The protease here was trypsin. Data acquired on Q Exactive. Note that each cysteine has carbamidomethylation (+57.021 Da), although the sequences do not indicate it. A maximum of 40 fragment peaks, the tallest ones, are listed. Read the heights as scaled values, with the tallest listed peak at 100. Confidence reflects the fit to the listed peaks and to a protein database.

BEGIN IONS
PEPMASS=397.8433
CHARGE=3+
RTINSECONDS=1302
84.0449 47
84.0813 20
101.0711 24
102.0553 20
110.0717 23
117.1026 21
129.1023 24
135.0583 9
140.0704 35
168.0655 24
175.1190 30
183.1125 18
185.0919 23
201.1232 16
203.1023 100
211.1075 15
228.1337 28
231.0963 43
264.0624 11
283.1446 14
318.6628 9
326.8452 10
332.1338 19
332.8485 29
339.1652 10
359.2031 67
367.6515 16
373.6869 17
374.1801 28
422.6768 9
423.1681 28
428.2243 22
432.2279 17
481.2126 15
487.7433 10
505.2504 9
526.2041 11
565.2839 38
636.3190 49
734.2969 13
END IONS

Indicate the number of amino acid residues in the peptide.
10 amino acid residues.

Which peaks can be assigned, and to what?
84.0449: imm E-H2O
101.0711: imm Q
102.0553: imm E
110.0717: imm H
175.1190: y_1
185.0919: int. PS
203.1023: a_2
228.1337: int. VQ
231.0963: b_2
283.1446: y_5-H3PO4(2+)
318.6628: y_6-H3PO4(2+)
332.1338: y_5(2+)
359.2031: y_3
367.6515: y_6(2+)
422.6768: y_7-H2O(2+)
423.1681: y_7-NH3(2+)
428.2243: y_4-H3PO4
432.2279: y_8-H3PO4(2+)
481.2126: y_8(2+)
526.2041: y_4
565.2839: y_5-H3PO4
636.3190: y_6-H3PO4
734.2969: y_6

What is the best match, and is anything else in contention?
TEVQAHS(ph)PSR
Est. probability: 99%
Close rivals: nothing close

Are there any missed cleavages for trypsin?
Missed cleavages: none.

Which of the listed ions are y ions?
y1, y3, y4, y5, y6 and y8.

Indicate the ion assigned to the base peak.
You are looking at a_2 at m/z 203.1023, which corresponds to the first 2 residues (TE), charge 1+, minus CO.

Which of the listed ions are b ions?
b2.